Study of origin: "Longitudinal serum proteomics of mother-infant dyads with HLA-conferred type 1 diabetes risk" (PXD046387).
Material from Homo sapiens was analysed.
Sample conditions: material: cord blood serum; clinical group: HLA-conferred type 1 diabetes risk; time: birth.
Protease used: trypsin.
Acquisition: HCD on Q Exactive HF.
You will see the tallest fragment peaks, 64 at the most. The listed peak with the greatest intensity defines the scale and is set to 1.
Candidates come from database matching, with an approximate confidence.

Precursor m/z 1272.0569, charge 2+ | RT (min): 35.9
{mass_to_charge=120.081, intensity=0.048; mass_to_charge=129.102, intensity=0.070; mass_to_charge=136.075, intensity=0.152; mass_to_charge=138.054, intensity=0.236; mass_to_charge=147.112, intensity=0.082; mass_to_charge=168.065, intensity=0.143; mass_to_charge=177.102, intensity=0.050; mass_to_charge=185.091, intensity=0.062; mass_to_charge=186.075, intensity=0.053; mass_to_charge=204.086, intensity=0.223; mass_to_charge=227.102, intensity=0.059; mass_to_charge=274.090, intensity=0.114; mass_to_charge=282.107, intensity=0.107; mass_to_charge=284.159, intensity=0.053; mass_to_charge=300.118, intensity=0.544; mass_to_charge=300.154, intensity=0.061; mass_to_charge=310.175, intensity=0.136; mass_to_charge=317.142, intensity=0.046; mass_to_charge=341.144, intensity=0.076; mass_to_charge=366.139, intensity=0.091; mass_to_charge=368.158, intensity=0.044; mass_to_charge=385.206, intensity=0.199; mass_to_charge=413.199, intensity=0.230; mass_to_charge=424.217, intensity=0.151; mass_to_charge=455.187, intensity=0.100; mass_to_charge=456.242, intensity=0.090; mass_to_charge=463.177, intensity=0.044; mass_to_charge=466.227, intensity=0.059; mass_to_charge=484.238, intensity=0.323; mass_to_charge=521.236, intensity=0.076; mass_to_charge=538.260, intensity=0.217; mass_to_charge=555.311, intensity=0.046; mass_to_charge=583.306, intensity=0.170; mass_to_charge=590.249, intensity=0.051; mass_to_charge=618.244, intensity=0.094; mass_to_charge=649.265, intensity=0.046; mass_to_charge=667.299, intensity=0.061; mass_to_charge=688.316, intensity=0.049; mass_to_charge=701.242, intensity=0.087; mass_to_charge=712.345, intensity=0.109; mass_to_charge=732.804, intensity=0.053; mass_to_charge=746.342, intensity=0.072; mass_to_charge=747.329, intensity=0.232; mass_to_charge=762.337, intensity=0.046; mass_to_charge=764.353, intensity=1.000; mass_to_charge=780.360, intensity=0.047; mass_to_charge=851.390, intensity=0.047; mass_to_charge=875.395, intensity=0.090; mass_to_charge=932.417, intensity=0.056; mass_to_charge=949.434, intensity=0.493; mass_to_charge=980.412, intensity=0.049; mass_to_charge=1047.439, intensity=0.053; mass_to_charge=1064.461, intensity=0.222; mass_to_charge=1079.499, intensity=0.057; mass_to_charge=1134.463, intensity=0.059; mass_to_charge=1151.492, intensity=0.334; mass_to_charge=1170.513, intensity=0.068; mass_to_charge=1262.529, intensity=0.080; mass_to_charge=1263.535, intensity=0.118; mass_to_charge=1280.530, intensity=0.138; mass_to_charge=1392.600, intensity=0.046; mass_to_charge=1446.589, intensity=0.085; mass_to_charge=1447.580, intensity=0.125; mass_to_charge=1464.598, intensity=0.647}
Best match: GFYPSDISVEWESN[Ammonia-loss]GQPENNYK
Match probability: 35%
Neutral mass: 2542.099 Da
Interpreted peaks: 120.081 immonium F, 129.102 y1-H2O, 136.075 immonium Y, 147.112 y1, 177.102 a2, 282.107 internal PSD-H2O, 300.118 internal PSD, 310.175 y2, 341.144 internal PEN, 368.158 b3, 413.199 internal PSDI, 424.217 y3, 455.187 internal PENN, 463.177 internal YPSD, 521.236 y4-NH3, 538.260 y4, 649.265 b6-H2O, 667.299 y5, 746.342 y6-H2O, 747.329 y6-NH3, 762.337 b7-H2O, 764.353 y6, 780.360 b7, 875.395 y7-NH3, 932.417 y8-NH3, 949.434 y8, 1262.529 y11, 1263.535 prec-NH3 2+, 1392.600 b12-H2O